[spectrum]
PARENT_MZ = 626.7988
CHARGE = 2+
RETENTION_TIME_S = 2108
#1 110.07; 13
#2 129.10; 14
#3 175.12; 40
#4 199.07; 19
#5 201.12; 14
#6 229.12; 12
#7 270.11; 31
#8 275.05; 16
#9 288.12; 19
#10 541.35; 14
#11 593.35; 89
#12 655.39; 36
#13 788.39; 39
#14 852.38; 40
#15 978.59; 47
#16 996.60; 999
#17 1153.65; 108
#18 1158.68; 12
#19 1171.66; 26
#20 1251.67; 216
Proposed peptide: DTAITM(+15.99)ENVSR
ID confidence: 0.90
Formula: C49H85N15O21S; Monoisotopic mass: 1251.5765 Da; Error: +5.2 ppm; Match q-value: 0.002; Protein's organism: Homo sapiens; Residues the ladder does not order: D1-A3, T5-S10
Fragment assignments:
- y1, 175.12
- b2-H2O, 199.07
- b3-H2O, 270.11
- b3, 288.12
- y7-CH4SO, 788.39
- y7, 852.38

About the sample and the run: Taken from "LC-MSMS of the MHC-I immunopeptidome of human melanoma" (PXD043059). The biological material was derived from Homo sapiens. Tissue or cell lysis in CHAPS buffer, MHC I immunoprecipitation with W6/32 antibody beads, acid elution, C18 stage-tip peptide isolation; nanoLC-MS/MS on Orbitrap (Q Exactive HF / HF-X), positive mode, data-dependent acquisition. The spectra come from peptides that were not subjected to protease digestion.